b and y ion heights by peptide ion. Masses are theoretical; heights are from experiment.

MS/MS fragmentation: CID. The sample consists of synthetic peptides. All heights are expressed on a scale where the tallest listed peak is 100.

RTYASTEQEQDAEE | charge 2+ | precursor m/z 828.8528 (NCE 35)
258.1561 [1.00%] b2
277.1030 [3.00%] y2
348.1401 [2.00%] y3
421.2194 [4.00%] b3
463.1671 [5.00%] y4
492.2565 [13.00%] b4
579.2885 [8.00%] b5
591.2256 [11.00%] y5
597.7729 [2.00%] b10++
655.2864 [10.00%] b11++
680.3362 [7.00%] b6
690.8049 [20.00%] b12++
720.2682 [10.00%] y6
755.3262 [100.00%] b13++
809.3788 [15.00%] b7
848.3268 [9.00%] y7
937.4374 [21.00%] b8
977.3694 [4.00%] y8
1066.4800 [18.01%] b9
1078.4171 [4.00%] y9
1165.4491 [6.00%] y10
1194.5386 [22.00%] b10
1236.4862 [4.00%] y11
1309.5656 [13.00%] b11
1380.6027 [21.00%] b12
1399.5496 [2.00%] y12

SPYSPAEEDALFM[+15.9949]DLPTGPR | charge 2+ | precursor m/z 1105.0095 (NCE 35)
329.1932 [2.00%] y3
348.1554 [4.00%] b3
430.2408 [3.00%] y4
435.1874 [11.00%] b4
527.2936 [100.00%] y5
603.2773 [3.00%] b6
640.3777 [62.99%] y6
732.3199 [9.00%] b7
755.4046 [29.00%] y7
803.8745 [2.00%] y14++
839.3931 [3.00%] y15++
861.3625 [13.00%] b8
887.9194 [48.00%] y16++
902.4400 [37.01%] y8
931.4355 [27.00%] y17++
976.3894 [29.00%] b9
1012.9671 [7.00%] y18++
1047.4265 [15.00%] b10
1049.5084 [70.02%] y9
1061.4935 [8.00%] y19++
1160.5106 [21.00%] b11
1162.5925 [31.01%] y10
1233.6296 [36.01%] y11
1307.5790 [15.00%] b12
1348.6566 [29.00%] y12
1454.6144 [6.00%] b13
1477.6991 [24.00%] y13
1569.6414 [23.00%] b14
1606.7417 [12.00%] y14
1677.7788 [3.00%] y15
1682.7255 [36.01%] b15
1774.8317 [45.00%] y16
1779.7782 [1.00%] b16
1861.8636 [8.00%] y17
1880.8259 [3.00%] b17
1937.8473 [2.00%] b18

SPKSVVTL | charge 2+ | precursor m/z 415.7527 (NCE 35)
132.1019 [20.00%] y1
185.0921 [1.00%] b2
233.1496 [74.02%] y2
313.1870 [2.00%] b3
332.2180 [6.00%] y3
350.2054 [41.99%] b7++
372.2367 [2.00%] y7++
499.2875 [7.00%] b5
518.3184 [1.00%] y5
598.3559 [100.00%] b6
646.4134 [2.00%] y6
699.4036 [85.01%] b7

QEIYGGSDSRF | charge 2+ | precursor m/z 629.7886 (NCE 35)
258.1085 [10.00%] b2
322.1874 [4.00%] y2
371.1925 [18.99%] b3
409.2194 [40.99%] y3
444.6960 [27.00%] y8++
501.2380 [12.00%] y9++
524.2463 [16.00%] y4
534.2559 [7.00%] b4
547.2491 [13.00%] b10++
591.2773 [3.00%] b5
611.2784 [17.00%] y5
668.2998 [32.01%] y6
725.3213 [100.00%] y7
735.3308 [1.00%] b7
850.3577 [9.00%] b8
888.3846 [64.99%] y8
1001.4687 [24.00%] y9

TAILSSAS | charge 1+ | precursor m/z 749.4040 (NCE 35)
286.1761 [27.03%] b3
351.1510 [4.05%] y4
399.2602 [12.16%] b4
464.2351 [14.87%] y5
486.2922 [16.21%] b5
573.3243 [21.62%] b6
577.3192 [12.16%] y6
644.3614 [100.00%] b7

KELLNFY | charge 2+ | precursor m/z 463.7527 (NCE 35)
182.0812 [47.00%] y1
258.1448 [4.00%] b2
329.1496 [71.00%] y2
371.2289 [32.01%] b3
373.2158 [13.00%] b6++
443.1925 [32.01%] y3
484.3130 [49.00%] b4
556.2766 [22.00%] y4
598.3559 [60.99%] b5
669.3607 [7.00%] y5
745.4243 [100.00%] b6

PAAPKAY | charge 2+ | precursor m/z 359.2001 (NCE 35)
169.0972 [50.00%] b2
182.0812 [31.01%] y1
233.1446 [2.00%] b5++
240.1343 [29.00%] b3
253.1183 [31.01%] y2
268.6632 [20.00%] b6++
337.1870 [4.00%] b4
381.2133 [6.00%] y3
465.2820 [20.00%] b5
478.2660 [52.00%] y4
536.3191 [18.01%] b6
549.3031 [100.00%] y5
620.3402 [46.00%] y6

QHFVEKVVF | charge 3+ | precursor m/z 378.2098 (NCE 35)
166.0863 [86.82%] y1
207.1002 [3.78%] b3++
256.6344 [9.44%] b4++
265.1547 [9.44%] y2
266.1248 [3.78%] b2
311.1840 [3.78%] y5++
321.1557 [16.98%] b5++
360.7182 [54.74%] y6++
364.2231 [33.96%] y3
413.1932 [5.66%] b3
434.2524 [3.78%] y7++
434.7374 [15.10%] b7++
484.2716 [100.00%] b8++
492.3181 [26.42%] y4
502.7818 [3.78%] y8++
512.2616 [5.66%] b4
621.3607 [20.75%] y5
641.3042 [7.55%] b5

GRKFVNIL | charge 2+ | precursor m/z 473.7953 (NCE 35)
214.1299 [6.98%] b2
245.1860 [6.98%] y2
342.2248 [5.81%] b3
351.7059 [8.14%] b6++
359.2289 [3.49%] y3
408.2480 [100.00%] b7++
445.2845 [3.49%] y7++
458.2973 [1.16%] y4
489.2932 [5.81%] b4
588.3616 [31.40%] b5
702.4045 [19.76%] b6
733.4607 [1.16%] y6
815.4886 [3.49%] b7

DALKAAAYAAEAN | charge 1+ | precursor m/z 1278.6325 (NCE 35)
428.2504 [1.00%] b4
499.2875 [4.00%] b5
570.3246 [9.00%] b6
638.2780 [1.00%] y6
641.3617 [13.00%] b7
780.3522 [1.00%] y8
804.4250 [23.00%] b8
851.3893 [2.00%] y9
875.4622 [29.00%] b9
946.4993 [33.01%] b10
979.4843 [5.00%] y10
1075.5419 [66.99%] b11
1092.5684 [4.00%] y11
1146.5790 [100.00%] b12
1163.6055 [14.00%] y12

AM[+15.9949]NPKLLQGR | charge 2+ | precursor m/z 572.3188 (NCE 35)
175.1190 [4.88%] y1
219.0798 [15.86%] b2
232.1404 [8.54%] y2
333.1227 [14.64%] b3
357.7347 [12.19%] y6++
360.1990 [18.30%] y3
406.2610 [34.16%] y7++
430.1755 [1.22%] b4
456.7522 [2.44%] b8++
463.2825 [57.32%] y8++
473.2831 [36.60%] y4
485.2629 [2.44%] b9++
536.8002 [14.64%] y9++
558.2704 [3.66%] b5
586.3671 [39.01%] y5
671.3545 [7.32%] b6
714.4621 [8.54%] y6
784.4386 [6.10%] b7
811.5148 [100.00%] y7
912.4971 [6.10%] b8
925.5578 [26.83%] y8
969.5186 [2.44%] b9

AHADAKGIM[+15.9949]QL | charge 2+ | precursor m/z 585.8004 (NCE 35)
209.1033 [53.22%] b2
260.1605 [6.45%] y2
280.1404 [20.97%] b3
388.7204 [1.61%] y7++
395.1674 [16.13%] b4
407.1959 [17.74%] y3
456.2238 [4.84%] b9++
466.2045 [16.13%] b5
520.2800 [27.42%] y4
550.2819 [40.33%] y10++
577.3014 [27.42%] y5
594.2994 [4.84%] b6
651.3209 [1.61%] b7
705.3964 [11.29%] y6
764.4050 [22.58%] b8
776.4335 [25.81%] y7
891.4604 [33.86%] y8
911.4404 [25.81%] b9
962.4976 [100.00%] y9

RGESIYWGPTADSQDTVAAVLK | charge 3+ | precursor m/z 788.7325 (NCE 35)
260.1969 [12.00%] y2
343.1725 [2.00%] b3
359.2653 [12.00%] y3
408.7449 [1.00%] y8++
430.3024 [17.00%] y4
446.7192 [4.00%] b7++
472.7742 [2.00%] y9++
475.2299 [7.00%] b8++
501.3395 [24.00%] y5
516.2902 [5.00%] y10++
523.7563 [1.00%] b9++
543.2885 [24.00%] b5
573.8037 [3.00%] y11++
574.2802 [10.00%] b10++
600.4079 [93.02%] y6
609.3223 [8.00%] y12++
609.7988 [21.00%] b11++
659.8461 [4.00%] y13++
667.3122 [25.00%] b12++
701.4556 [26.00%] y7
706.3519 [46.00%] b6
708.3724 [66.02%] y14++
710.8282 [37.01%] b13++
736.8832 [79.98%] y15++
774.8575 [30.00%] b14++
816.4825 [38.99%] y8
829.9229 [45.00%] y16++
832.3710 [16.00%] b15++
882.8948 [25.00%] b16++
892.4312 [73.00%] b7
911.4545 [27.00%] y17++
932.4290 [35.01%] b17++
944.5411 [31.01%] y9
949.4526 [54.00%] b8
967.9965 [34.01%] y18++
1003.4661 [29.00%] b19++
1011.5126 [2.00%] y19++
1031.5731 [30.00%] y10
1046.5054 [2.00%] b9
1053.0004 [100.00%] b20++
1076.0338 [3.00%] y20++
1104.5446 [1.00%] y21++
1109.5424 [17.00%] b21++
1146.6001 [52.00%] y11
1147.5531 [38.99%] b10
1217.6372 [8.00%] y12
1218.5902 [13.00%] b11
1318.6849 [3.00%] y13
1333.6172 [4.00%] b12
1415.7377 [4.00%] y14
1472.7592 [4.00%] y15

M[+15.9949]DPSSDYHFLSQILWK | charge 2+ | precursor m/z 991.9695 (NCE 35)
333.1921 [3.00%] y2
446.2762 [4.00%] y3
559.3602 [2.00%] y4
649.2134 [2.00%] b6
687.4188 [4.00%] y5
712.7930 [3.00%] b12++
768.8959 [1.00%] y12++
769.3350 [4.00%] b13++
774.4509 [8.00%] y6
812.2767 [5.00%] b7
825.8771 [3.00%] b14++
860.9383 [100.00%] y14++
887.5349 [7.00%] y7
918.4518 [5.00%] y15++
949.3356 [6.00%] b8
1034.6033 [10.00%] y8
1096.4041 [3.00%] b9
1171.6622 [8.00%] y9
1209.4882 [6.00%] b10
1296.5201 [1.00%] b11
1334.7256 [10.00%] y10
1424.5787 [2.00%] b12
1449.7526 [3.00%] y11
1536.7845 [2.00%] y12
1537.6627 [5.00%] b13
1623.8165 [1.00%] y13
1650.7468 [7.00%] b14
1720.8694 [2.00%] y14